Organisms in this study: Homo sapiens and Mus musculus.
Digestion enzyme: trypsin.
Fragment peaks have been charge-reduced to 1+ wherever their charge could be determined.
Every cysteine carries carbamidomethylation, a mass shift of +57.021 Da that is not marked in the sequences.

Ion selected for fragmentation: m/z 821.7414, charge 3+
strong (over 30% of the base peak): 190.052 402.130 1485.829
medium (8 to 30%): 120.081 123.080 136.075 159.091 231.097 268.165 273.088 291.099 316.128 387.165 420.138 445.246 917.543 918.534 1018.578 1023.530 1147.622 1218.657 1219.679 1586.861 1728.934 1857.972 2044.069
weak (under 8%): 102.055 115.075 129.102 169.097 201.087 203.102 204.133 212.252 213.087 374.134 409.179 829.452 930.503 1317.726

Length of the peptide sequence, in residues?
Residue count: 22.

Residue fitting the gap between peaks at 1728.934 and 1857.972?
gap=129.038; residue=glutamate (E); residue mass=129.043

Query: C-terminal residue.
That is lysine (K).

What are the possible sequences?
(ac)-M(ox)TEWEAATPAVAETPDIKLFGK, near certain, 99%

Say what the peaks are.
{"y2": 204.13, "y8": 917.54, "y9": 1018.58, "y10": 1147.62, "y11": 1218.66, "y12": 1317.73, "y14": 1485.83, "y15": 1586.86, "y16++": 829.45, "y17": 1728.93, "y18": 1857.97, "y19": 2044.07, "b1": 190.05, "b2": 291.10, "b3": 420.14, "y1-H2O": 129.10, "b2-H2O": 273.09, "b3-H2O": 402.13, "int(PA)": 169.10, "int(EA)": 201.09, "int(TE-CO)": 203.10, "int(PD)": 213.09, "int(TE)": 231.10, "int(PAV)": 268.17, "int(EW)": 316.13, "E immonium": 102.06, "F immonium": 120.08, "W immonium": 159.09}

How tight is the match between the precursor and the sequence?
By calculation the m/z is 821.7419, which means an error of -0.6 ppm.

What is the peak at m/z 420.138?
mz=420.138; ion=b3; description=the first 3 residues (MTE), charge 1+